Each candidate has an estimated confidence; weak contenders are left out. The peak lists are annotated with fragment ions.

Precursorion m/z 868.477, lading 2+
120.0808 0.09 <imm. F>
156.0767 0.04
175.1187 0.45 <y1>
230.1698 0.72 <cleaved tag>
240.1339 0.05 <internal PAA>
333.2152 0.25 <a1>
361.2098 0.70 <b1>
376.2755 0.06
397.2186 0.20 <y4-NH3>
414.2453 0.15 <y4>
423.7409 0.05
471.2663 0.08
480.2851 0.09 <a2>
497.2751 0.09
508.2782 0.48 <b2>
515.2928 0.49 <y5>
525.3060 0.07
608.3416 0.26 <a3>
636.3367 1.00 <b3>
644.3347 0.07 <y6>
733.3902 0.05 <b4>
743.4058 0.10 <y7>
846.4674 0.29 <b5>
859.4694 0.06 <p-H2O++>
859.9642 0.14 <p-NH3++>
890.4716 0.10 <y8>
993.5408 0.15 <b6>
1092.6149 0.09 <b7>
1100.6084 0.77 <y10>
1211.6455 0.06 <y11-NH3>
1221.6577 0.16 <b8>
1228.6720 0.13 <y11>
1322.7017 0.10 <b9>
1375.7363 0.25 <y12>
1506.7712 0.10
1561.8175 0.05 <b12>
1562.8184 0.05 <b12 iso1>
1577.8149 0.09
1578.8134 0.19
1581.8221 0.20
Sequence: (+229.16)-MFQPLFVETPAAR, near certain, 99%
Mods: a TMT 6/10/11-plex tag on the N-terminus; Molecular formula: C78[13C]4H127N18[15N]O20S; Theoretical neutral mass: 1734.9330 Da; Explained intensity: 89%; Cleavages seen: 10 of 12; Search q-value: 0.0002; Protein: Uncharacterized protein (E8L03_15310, A0ABX6NHV0); Residues: 1-13; Taxon: Oceanidesulfovibrio marinus; Observed mass: 1734.939 Da; Stretches of unproven order: P10-A12

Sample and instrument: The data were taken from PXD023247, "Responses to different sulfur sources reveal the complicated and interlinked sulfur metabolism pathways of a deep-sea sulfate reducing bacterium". Origin (species): Oceanidesulfovibrio marinus. Conditions of this sample: run type: fraction series; strain: CS1; material: cells. The proteins had been digested by trypsin. The mass spectrometer used was Q Exactive Plus, with HCD as the fragmentation method.